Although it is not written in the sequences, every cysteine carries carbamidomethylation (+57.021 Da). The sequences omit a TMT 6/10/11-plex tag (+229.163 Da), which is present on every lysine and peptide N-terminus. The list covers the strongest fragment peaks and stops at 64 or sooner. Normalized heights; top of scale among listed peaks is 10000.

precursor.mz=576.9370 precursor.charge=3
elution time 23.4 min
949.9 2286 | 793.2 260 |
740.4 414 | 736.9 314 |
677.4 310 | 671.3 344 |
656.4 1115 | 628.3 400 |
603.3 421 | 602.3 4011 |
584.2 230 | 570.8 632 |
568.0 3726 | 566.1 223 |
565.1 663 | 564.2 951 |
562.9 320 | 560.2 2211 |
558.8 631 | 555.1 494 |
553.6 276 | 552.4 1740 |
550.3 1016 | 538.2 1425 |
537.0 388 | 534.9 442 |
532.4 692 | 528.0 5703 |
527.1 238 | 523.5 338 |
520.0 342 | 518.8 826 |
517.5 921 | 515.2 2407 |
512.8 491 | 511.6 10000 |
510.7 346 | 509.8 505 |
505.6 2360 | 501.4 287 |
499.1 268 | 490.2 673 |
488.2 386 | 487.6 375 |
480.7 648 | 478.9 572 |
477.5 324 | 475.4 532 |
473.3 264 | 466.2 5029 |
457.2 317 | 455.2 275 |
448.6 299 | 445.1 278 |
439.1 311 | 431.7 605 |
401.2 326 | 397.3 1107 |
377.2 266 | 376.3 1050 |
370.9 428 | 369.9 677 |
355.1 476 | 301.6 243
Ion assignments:
y1 +K: 376.3
y3 +PE: 602.3
b4: 656.4
b5(2+) +H: 397.3
y4-H3PO4: 671.3
b6-H3PO4(2+): 431.7
b7-H3PO4(2+): 515.2
b7(2+) or b8-H3PO4(2+): 564.2
y1 iso1: 377.2
y3 iso1: 603.3
Interpretation: SPLEHS(ph)S(ph)PEK
Chance of being right: 95%
Mods: phosphorylation on S6 and phosphorylation on S7; Monoisotopic mass: 1727.7938 Da; Precursor error: -2.7 ppm; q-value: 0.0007; From protein: Unconventional myosin-IXb (MYO9B, Q13459); Protein's organism: Homo sapiens; Observed mass: 1727.789 Da; Order taken from the database: S1-E4, P8-E9

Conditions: Organism(s): Homo sapiens. Sample conditions: strain: HEK293T; material: cells; extract: phosphopeptide enrichment (Fe-NTA); fraction: 3. Proteins were proteolysed with trypsin. Run on Orbitrap Fusion Lumos, fragmented with CID. MS2 resolution: low (0.5 m/z tolerance).